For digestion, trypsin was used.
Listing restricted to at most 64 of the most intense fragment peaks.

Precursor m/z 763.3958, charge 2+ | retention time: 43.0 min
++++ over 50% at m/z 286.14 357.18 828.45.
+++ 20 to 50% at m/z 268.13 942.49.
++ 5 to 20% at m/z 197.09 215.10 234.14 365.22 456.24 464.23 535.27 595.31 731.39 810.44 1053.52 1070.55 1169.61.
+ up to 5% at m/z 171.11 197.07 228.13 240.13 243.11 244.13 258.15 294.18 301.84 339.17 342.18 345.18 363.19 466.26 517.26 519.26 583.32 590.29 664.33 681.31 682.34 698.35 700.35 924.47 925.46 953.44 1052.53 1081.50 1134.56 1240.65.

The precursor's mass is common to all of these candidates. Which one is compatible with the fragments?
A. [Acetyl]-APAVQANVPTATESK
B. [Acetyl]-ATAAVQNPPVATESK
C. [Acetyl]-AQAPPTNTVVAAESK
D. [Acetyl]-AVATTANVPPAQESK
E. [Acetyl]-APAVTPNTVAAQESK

B, sequence [Acetyl]-ATAAVQNPPVATESK. The b and y ions that match come to 4 for A, 15 for B, 2 for C, 2 for D and 2 for E.

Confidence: very strong
Peaks accounted for: 234.14 = y(2); 363.19 = y(3); 464.23 = y(4); 535.27 = y(5); 731.39 = y(7); 828.45 = y(8); 942.49 = y(9); 1070.55 = y(10); 1169.61 = y(11); 1240.65 = y(12); 215.10 = b(2); 286.14 = b(3); 357.18 = b(4); 456.24 = b(5); 698.35 = b(7); 345.18 = y(3)-H2O; 517.26 = y(5)-H2O; 810.44 = y(8)-H2O; 925.46 = y(9)-NH3; 1052.53 = y(10)-H2O; 1053.52 = y(10)-NH3; 197.09 = b(2)-H2O; 268.13 = b(3)-H2O; 339.17 = b(4)-H2O; 681.31 = b(7)-NH3; 258.15 = a(3); 171.11 = internal-AV; 228.13 = internal-VQ; 243.11 = internal-QN; 244.13 = internal-TAA; 294.18 = internal-PPV; 342.18 = internal-VQN; 365.22 = internal-PPVA; 466.26 = internal-PPVAT; 595.31 = internal-PPVATE